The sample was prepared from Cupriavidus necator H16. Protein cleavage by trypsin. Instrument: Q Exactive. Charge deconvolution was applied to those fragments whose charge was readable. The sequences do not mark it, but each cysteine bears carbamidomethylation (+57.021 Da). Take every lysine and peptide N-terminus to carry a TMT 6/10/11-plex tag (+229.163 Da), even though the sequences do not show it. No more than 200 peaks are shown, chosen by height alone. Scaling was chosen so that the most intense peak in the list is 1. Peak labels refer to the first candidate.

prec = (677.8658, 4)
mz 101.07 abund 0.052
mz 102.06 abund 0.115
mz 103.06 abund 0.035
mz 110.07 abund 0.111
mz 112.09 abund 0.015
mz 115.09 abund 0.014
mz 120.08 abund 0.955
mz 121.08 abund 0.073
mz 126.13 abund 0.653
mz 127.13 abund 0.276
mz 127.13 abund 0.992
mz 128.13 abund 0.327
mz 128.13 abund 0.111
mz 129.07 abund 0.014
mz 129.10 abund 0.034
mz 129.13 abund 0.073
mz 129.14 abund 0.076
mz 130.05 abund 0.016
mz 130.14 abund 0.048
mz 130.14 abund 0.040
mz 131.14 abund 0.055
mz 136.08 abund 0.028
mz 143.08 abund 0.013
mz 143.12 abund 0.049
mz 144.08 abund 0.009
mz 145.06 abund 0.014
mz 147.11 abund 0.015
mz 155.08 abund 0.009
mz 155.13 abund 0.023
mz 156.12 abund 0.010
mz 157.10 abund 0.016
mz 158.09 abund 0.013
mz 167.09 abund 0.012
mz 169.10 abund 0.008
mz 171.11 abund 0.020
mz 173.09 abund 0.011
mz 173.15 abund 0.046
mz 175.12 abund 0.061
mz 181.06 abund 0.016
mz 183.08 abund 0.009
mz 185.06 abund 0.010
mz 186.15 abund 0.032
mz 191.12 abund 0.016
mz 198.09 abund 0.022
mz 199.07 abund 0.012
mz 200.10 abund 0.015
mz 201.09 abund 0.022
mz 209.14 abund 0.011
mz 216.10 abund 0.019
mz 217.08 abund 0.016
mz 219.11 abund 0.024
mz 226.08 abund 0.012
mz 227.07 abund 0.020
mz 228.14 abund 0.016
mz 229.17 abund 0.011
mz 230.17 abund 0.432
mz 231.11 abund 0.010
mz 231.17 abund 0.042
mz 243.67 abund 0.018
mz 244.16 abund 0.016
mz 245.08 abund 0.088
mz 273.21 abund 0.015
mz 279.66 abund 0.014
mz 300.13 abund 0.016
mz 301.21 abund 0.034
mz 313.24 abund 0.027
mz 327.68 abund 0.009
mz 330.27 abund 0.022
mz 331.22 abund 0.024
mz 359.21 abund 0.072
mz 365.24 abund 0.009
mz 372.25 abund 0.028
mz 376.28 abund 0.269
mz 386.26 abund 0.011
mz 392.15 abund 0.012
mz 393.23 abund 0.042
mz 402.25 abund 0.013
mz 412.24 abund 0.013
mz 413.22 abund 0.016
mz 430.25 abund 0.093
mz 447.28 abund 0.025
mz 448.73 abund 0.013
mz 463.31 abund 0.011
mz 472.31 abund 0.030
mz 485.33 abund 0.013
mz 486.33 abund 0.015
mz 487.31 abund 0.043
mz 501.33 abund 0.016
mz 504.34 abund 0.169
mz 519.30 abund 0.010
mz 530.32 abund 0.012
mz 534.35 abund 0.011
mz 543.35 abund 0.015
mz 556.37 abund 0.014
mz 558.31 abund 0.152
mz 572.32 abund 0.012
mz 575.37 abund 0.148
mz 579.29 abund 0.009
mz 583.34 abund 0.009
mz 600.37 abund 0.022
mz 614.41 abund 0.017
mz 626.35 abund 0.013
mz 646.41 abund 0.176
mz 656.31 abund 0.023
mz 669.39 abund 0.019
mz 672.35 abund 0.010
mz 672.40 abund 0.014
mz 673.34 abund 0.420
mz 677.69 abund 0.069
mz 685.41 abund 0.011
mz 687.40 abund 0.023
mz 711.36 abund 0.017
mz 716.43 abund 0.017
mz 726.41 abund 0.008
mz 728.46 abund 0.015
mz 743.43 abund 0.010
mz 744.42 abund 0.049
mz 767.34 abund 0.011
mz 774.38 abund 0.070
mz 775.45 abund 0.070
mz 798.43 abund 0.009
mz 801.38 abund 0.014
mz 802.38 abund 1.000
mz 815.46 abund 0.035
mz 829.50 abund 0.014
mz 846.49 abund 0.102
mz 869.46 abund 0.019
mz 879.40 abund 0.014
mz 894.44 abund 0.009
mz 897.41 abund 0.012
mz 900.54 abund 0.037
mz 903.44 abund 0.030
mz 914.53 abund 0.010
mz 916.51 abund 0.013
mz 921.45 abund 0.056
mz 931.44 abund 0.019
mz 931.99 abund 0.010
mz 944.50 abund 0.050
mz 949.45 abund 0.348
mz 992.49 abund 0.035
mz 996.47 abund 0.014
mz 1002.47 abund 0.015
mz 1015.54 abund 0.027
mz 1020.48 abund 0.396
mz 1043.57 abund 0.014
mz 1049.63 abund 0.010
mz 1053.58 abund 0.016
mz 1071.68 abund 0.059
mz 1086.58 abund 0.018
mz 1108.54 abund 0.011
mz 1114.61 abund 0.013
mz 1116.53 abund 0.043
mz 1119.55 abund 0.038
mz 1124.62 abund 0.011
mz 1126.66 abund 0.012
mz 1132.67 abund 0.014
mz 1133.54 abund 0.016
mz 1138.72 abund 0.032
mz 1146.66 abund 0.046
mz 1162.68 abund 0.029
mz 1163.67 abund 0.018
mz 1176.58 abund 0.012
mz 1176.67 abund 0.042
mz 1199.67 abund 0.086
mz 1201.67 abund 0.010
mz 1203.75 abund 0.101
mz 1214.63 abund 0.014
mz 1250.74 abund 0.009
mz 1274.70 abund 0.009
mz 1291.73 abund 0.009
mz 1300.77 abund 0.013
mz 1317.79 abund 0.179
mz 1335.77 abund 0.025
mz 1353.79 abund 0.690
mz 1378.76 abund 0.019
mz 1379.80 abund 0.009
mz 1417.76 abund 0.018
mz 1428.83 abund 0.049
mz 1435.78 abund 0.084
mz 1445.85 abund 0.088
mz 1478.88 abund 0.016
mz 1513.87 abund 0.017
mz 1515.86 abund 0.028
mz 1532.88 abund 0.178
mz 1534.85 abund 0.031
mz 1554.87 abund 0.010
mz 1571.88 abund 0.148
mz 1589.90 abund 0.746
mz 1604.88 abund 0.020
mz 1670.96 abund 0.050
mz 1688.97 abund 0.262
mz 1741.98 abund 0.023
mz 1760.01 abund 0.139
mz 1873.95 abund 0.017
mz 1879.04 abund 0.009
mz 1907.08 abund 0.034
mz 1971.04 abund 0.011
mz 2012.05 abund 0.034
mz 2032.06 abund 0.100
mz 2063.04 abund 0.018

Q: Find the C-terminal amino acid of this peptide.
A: Lysine, written K.

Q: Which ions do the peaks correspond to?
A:
- 376.28: y1
- 504.34: y2
- 575.37: y3
- 646.41: y4
- 775.45: y5
- 846.49: y6
- 1203.75: y7
- 1317.79: y8
- 1445.85: y9
- 1532.88: y10
- 1589.90: y11
- 1688.97: y12
- 1760.01: y13
- 1907.08: y14
- 359.21: b1
- 430.25: b2
- 558.31: b3
- 673.34: b4
- 802.38: b5
- 949.45: b6
- 1020.48: b7
- 1119.55: b8
- 1176.58: b9
- 931.99: b13++
- 2063.04: b15
- 486.33: y2-H2O
- 487.31: y2-NH3
- 244.16: y2-NH3++
- 1300.77: y8-NH3
- 1428.83: y9-NH3
- 1515.86: y10-NH3
- 1571.88: y11-H2O
- 1670.96: y12-H2O
- 412.24: b2-H2O
- 656.31: b4-NH3
- 931.44: b6-H2O
- 1002.47: b7-H2O
- 331.22: a1
- 402.25: a2
- 530.32: a3
- 774.38: a5
- 921.45: a6
- 992.49: a7
- 115.09: internal AA-CO
- 129.10: internal VG-CO
- 143.08: internal AA
- 143.12: internal AV-CO
- 145.06: internal GS
- 157.10: internal VG
- 171.11: internal AV
- 173.09: internal AE-CO
- 183.08: internal AE-H2O
- 191.12: internal FA-CO
- 198.09: internal SQ-H2O
- 200.10: internal AQ
- 201.09: internal AE
- 216.10: internal SQ
- 217.08: internal DE-CO
- 219.11: internal FA
- 227.07: internal DE-H2O
- 228.14: internal AVG
- 245.08: internal DE
- 392.15: internal DEF
- 472.31: internal NK
- 543.35: internal NKA
- 600.37: internal QNK
- 687.40: internal SQNK
- 101.07: Q immonium
- 102.06: E immonium
- 120.08: F immonium
- 230.17: whole tag
- 126.13: tag reporter
- 127.13: tag reporter
- 127.13: tag reporter
- 128.13: tag reporter
- 128.13: tag reporter
- 129.13: tag reporter
- 129.14: tag reporter
- 130.14: tag reporter
- 130.14: tag reporter
- 131.14: tag reporter
- 121.08: F immonium 13C
- 231.17: whole tag 13C

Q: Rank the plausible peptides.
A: EAQDEFAVGSQNKAEAAQK - 99%

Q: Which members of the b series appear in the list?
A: b1, b2, b3, b4, b5, b6, b7, b8, b9, b13 and b15.